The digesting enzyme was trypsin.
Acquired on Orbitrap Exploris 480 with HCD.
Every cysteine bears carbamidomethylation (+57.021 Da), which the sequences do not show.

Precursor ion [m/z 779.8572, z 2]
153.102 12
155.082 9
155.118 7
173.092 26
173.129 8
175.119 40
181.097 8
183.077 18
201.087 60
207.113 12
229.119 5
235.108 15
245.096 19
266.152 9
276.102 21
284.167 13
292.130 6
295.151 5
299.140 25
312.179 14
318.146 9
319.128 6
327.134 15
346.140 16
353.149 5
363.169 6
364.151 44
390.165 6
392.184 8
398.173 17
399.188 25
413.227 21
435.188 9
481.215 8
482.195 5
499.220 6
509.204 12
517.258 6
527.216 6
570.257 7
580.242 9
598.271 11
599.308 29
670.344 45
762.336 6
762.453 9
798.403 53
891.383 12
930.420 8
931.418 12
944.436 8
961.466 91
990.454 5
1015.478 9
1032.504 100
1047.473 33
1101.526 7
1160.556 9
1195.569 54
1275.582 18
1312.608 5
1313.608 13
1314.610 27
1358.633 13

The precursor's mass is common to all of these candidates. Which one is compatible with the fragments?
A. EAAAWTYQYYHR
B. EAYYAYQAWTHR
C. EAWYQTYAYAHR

Answer: B (EAYYAYQAWTHR). Matching b and y ions: 4 for A, 13 for B and 4 for C.

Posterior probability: 99%
Assigned peaks:
173.092  a2
175.119  y1
183.077  b2-H2O
201.087  b2
207.113  AY-CO internal
235.108  AY internal
292.130  YQ internal
295.151  y2-NH3
299.140  YY-CO internal
312.179  y2
327.134  YY internal
346.140  b3-H2O
363.169  AYQ internal
364.151  b3
398.173  AYY internal
413.227  y3
499.220  a4
509.204  b4-H2O
527.216  b4
580.242  b5-H2O
599.308  y4
670.344  y5
798.403  y6
944.436  y7-NH3
961.466  y7
1015.478  y8-NH3
1032.504  y8
1195.569  y9
1358.633  y10